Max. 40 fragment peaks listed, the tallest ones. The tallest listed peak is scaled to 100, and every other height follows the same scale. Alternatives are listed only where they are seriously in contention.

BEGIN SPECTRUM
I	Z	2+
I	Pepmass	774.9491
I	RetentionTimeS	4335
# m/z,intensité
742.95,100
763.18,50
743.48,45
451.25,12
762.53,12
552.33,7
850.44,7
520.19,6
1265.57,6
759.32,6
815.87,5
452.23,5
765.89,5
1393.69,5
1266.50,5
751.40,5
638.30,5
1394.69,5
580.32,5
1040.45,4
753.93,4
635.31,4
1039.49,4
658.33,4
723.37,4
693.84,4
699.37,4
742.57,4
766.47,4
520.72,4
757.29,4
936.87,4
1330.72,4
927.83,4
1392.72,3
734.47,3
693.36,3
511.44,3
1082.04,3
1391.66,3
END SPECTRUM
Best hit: (tmtpro)-FGELVM(ox)TK(tmtpro) (confidence 90%)
Monoisotopic mass: 1547.8878 Da
Mass error: -2.7 ppm
Bond coverage: 7 of 7
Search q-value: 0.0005
Measured neutral mass: 1547.884 Da
Stretches of unproven order: none
Fragment ions: 451.25: y1, 552.33: y2, 699.37: y3, 1040.45: y6, 520.72: y6++, 452.23: b1, 638.30: b3, 751.40: b4, 850.44: b5, 723.37: a4, 765.89: precursor-H2O++

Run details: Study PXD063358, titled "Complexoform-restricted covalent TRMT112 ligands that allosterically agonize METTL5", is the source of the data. Material from Homo sapiens was analysed. Enzymatic digestion was performed using trypsin. The peptide ions were fragmented by CID. Low-resolution MS/MS; allow 0.5 m/z on fragment masses.